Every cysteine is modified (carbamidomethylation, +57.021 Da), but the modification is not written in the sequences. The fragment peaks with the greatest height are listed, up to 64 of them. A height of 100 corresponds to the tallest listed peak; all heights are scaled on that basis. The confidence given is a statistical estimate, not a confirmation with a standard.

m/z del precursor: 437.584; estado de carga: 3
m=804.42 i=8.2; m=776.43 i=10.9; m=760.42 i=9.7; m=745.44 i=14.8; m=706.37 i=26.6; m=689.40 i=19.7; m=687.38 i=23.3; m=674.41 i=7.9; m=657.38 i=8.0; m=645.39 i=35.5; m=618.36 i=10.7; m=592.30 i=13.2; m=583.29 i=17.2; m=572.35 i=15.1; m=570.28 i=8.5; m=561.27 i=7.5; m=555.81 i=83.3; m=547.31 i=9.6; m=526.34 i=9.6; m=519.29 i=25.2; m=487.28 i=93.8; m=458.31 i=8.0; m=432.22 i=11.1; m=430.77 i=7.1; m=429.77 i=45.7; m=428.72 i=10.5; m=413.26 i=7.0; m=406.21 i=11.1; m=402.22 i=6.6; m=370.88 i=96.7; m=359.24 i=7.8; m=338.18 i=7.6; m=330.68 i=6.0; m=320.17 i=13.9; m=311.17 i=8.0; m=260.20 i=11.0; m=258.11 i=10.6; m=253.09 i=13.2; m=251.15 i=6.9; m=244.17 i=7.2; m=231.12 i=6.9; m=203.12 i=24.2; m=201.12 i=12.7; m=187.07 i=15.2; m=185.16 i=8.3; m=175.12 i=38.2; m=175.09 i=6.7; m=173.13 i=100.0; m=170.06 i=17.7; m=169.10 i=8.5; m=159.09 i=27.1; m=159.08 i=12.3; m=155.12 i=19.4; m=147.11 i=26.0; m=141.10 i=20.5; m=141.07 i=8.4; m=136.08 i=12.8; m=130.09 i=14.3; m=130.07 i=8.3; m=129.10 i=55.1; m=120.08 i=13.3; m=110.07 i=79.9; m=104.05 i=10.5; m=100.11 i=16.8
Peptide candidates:
  SLHDAIMIVRR	0.99
Chemical formula: C56H99N19O15S
Monoisotopic mass: 1309.7289 Da
Matched intensity: 51%
Bonds covered: 5 of 10
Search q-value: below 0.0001
Organism: Nasonia vitripennis
Neutral mass: 1309.730 Da
Order taken from the database: S1-L2, A5-I6, M7-R10
Marked peaks: 104.05 is immonium M, 110.07 is immonium H, 159.08 is int DA-CO, 173.13 is a2, 175.12 is y1, 187.07 is int DA, 201.12 is b2, 251.15 is int LH, 253.09 is int HD, 320.17 is b3-H2O, 338.18 is b3, 370.88 is y9+++, 413.26 is y3-NH3, 429.77 is y7++, 432.22 is b8-H2O++, 487.28 is y8++, 526.34 is y4-NH3, 555.81 is y9++, 657.38 is y5-NH3, 674.41 is y5

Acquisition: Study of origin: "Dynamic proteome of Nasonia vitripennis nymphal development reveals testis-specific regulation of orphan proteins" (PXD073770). The sample comes from Nasonia vitripennis. Proteins were cut into peptides with trypsin. Instrument for these spectra: Q Exactive HF.